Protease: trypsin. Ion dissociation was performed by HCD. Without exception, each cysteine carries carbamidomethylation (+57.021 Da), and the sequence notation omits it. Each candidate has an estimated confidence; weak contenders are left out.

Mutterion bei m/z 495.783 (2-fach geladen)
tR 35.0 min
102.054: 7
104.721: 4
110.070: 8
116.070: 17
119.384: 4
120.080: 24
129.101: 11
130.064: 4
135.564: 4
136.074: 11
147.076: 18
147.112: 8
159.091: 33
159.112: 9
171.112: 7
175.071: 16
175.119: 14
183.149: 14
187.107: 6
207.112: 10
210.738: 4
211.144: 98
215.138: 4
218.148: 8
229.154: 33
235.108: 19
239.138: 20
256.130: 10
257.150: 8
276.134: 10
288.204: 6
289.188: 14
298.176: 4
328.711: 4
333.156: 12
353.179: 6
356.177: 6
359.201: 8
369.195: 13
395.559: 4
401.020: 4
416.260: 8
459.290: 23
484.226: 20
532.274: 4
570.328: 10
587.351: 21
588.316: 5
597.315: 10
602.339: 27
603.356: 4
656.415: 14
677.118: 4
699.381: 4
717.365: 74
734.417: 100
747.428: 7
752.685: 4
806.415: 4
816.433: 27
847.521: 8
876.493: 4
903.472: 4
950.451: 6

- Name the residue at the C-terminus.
  K, lysine.

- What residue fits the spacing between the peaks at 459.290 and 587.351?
  Peak-to-peak difference 128.061; matches glutamine (Q), residue mass 128.059.

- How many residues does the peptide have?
  Its length is 9 residues.

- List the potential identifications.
  1) (ac)-TIFQGIAAK | very strong, 99%

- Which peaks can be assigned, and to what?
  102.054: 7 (?)
104.721: 4 (?)
110.070: 8 (?)
116.070: 17 (a1)
119.384: 4 (?)
120.080: 24 (F immonium)
129.101: 11 (y1-H2O)
130.064: 4 (?)
135.564: 4 (?)
136.074: 11 (?)
147.076: 18 (?)
147.112: 8 (y1)
159.091: 33 (?)
159.112: 9 (?)
171.112: 7 (?)
175.071: 16 (?)
175.119: 14 (?)
183.149: 14 (?)
187.107: 6 (?)
207.112: 10 (?)
210.738: 4 (?)
211.144: 98 (?)
215.138: 4 (?)
218.148: 8 (y2)
229.154: 33 (a2)
235.108: 19 (?)
239.138: 20 (b2-H2O)
256.130: 10 (?)
257.150: 8 (b2)
276.134: 10 (?)
288.204: 6 (?)
289.188: 14 (y3)
298.176: 4 (?)
328.711: 4 (?)
333.156: 12 (FQG internal)
353.179: 6 (?)
356.177: 6 (?)
359.201: 8 (y7-NH3^2)
369.195: 13 (?)
395.559: 4 (?)
401.020: 4 (?)
416.260: 8 (?)
459.290: 23 (y5)
484.226: 20 (?)
532.274: 4 (b4)
570.328: 10 (y6-NH3)
587.351: 21 (y6)
588.316: 5 (?)
597.315: 10 (?)
602.339: 27 (?)
603.356: 4 (?)
656.415: 14 (?)
677.118: 4 (?)
699.381: 4 (?)
717.365: 74 (?)
734.417: 100 (y7)
747.428: 7 (?)
752.685: 4 (?)
806.415: 4 (?)
816.433: 27 (?)
847.521: 8 (?)
876.493: 4 (?)
903.472: 4 (?)
950.451: 6 (?)
Probably mixed in: SSVDWQIR (2+), giving 175.071 [b2] | 175.119 [y1] | 288.204 [y2] | 416.260 [y3] | 602.339 [y4] | 717.365 [y5] | 816.433 [y6]